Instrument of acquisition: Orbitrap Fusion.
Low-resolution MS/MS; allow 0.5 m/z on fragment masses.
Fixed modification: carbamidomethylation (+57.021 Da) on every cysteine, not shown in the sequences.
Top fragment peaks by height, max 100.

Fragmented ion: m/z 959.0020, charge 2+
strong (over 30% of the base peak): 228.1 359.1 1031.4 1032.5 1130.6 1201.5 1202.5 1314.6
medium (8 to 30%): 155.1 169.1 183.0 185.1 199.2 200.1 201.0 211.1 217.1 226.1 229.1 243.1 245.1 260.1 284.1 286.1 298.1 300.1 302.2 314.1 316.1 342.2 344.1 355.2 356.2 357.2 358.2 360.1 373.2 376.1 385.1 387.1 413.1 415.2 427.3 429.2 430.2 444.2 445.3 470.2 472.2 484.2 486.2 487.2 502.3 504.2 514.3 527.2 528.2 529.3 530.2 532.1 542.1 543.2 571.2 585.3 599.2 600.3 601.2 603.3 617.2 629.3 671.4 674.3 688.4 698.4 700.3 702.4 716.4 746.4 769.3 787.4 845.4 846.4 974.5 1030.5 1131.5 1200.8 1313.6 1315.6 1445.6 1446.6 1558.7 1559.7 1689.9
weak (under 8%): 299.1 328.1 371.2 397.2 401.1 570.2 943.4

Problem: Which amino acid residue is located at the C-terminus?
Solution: Lysine (K)

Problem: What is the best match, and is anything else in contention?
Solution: VQMIMLAVGEVEDSIFK[+8.0142]
Probability correct: 99%

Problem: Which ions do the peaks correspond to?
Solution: 155.1 (y1), 211.1 (b2-NH3), 228.1 (b2), 284.1 (y2-H2O), 302.2 (y2), 359.1 (b3), 360.1 (b3 13C), 397.2 (y3-H2O), 415.2 (y3), 444.2 (a4), 472.2 (b4), 484.2 (y4-H2O), 502.3 (y4), 585.3 (b5-H2O), 601.2 (y11(2+)), 603.3 (b5), 617.2 (y5), 688.4 (a6), 698.4 (b6-H2O), 716.4 (b6), 746.4 (y6), 787.4 (b7), 845.4 (y7), 846.4 (y7 13C), 943.4 (b9), 974.5 (y8), 1031.4 (y9), 1032.5 (y9 13C), 1130.6 (y10), 1131.5 (y10 13C), 1201.5 (y11), 1202.5 (y11 13C), 1314.6 (y12), 1315.6 (y12 13C), 1445.6 (y13), 1446.6 (y13 13C), 1558.7 (y14), 1559.7 (y14 13C), 1689.9 (y15)

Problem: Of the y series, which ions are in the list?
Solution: y1, y2, y3, y4, y5, y6, y7, y8, y9, y10, y11, y12, y13, y14 and y15.

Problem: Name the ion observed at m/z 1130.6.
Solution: m/z 1130.6 is y10: the last 10 residues (VGEVEDSIFK), charge 1+.

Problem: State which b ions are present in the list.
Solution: b2, b3, b4, b5, b6, b7 and b9.